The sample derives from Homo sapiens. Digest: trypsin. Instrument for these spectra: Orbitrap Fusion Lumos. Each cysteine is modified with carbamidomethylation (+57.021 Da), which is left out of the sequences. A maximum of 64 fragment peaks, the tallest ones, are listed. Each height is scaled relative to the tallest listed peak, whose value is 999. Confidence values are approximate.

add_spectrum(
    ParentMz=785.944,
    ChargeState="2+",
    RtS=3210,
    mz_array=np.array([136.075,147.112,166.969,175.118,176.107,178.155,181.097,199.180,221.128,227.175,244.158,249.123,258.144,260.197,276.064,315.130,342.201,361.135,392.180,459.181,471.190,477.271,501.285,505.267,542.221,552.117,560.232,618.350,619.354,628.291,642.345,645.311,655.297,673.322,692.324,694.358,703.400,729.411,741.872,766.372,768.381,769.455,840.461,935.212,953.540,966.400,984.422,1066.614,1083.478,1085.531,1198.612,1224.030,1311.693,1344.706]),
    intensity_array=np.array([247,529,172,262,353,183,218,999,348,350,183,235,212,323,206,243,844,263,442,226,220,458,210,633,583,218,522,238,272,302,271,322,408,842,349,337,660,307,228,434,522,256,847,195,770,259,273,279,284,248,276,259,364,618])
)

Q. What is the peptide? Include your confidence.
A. IIDYILHGKEEIK
Confidence: 99%
Not ruled out: -

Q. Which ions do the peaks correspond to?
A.
a2	199.180
y7	840.461
b3	342.201
y8	953.540
y6	703.400
b4	505.267
y11	1344.706
y1	147.112
y8++	477.271
int IDY	392.180
b11	1311.693
b2	227.175
y2	260.197
y12++	729.411
y9	1066.614
imm. Y	136.075
b5	618.350
int KE	258.144

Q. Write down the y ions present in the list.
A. y1, y2, y6, y7, y8, y9, y11 and y12.

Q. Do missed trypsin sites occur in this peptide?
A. missed=1; after K9.

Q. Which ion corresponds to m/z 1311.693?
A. The ion b11 accounts for m/z 1311.693: the first 11 residues (IIDYILHGKEE), charge 1+.

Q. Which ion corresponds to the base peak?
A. Peak at m/z 199.180, assigned a2: the first 2 residues (II), charge 1+, minus CO.